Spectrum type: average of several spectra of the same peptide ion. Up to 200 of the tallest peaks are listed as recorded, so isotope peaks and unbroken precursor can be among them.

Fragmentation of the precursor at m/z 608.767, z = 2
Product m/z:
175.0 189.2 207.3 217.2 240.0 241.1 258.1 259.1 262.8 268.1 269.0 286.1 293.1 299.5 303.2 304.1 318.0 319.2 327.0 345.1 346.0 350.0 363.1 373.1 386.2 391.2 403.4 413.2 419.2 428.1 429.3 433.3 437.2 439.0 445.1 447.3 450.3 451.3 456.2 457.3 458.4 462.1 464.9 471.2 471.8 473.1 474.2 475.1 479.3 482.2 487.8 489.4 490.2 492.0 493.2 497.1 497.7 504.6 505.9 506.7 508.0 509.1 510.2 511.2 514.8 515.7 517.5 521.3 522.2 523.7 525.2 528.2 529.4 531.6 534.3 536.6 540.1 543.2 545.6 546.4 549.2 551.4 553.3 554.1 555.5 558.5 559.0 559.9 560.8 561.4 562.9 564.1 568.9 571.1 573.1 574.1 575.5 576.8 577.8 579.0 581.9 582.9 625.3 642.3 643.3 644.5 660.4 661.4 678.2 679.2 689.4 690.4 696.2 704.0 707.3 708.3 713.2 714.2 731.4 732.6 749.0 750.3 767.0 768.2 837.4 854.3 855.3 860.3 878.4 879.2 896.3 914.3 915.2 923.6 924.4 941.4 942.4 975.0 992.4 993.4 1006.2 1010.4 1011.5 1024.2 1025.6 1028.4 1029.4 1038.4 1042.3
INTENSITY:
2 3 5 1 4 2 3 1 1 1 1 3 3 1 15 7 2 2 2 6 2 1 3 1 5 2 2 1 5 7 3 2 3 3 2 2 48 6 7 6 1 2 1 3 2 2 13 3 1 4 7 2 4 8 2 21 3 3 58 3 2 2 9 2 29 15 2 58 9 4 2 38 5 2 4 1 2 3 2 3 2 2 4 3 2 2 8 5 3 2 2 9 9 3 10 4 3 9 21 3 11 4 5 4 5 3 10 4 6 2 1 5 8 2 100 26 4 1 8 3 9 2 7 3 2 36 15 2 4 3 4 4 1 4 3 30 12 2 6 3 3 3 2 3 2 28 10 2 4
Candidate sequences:
1. TSSSFDAAM[Oxidation]QR - 0.99
Modifications: oxidation on M9
Formula: C48H77N15O20S
Calculated mass: 1215.5190 Da
Intensity explained: 51%
Protein's organism: Schizosaccharomyces pombe
Stretches of unproven order: T1-S2, Q10-R11
Assignments: 258.1: b3-H2O | 286.1: y2-NH3 | 303.2: y2 | 345.1: b4-H2O | 363.1: b4 | 450.3: y3 | 451.3: y3 iso1 | 505.9: y9-H2O^2 | 510.2: b5 | 511.2: b5 iso1 | 514.8: y9^2 | 521.3: y4 | 522.2: y4 iso1 | 625.3: b6 | 696.2: b7 | 707.3: y6 | 708.3: y6 iso1 | 854.3: y7 | 855.3: y7 iso1 | 896.3: b9-H2O | 914.3: b9 | 915.2: b9 iso1 | 941.4: y8 | 942.4: y8 iso1 | 1010.4: y9-H2O | 1028.4: y9 | 1029.4: y9 iso1

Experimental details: Taxon: Schizosaccharomyces pombe. The spectra were recorded with CID fragmentation. Fragment masses are of low resolution, good to about 0.5 m/z.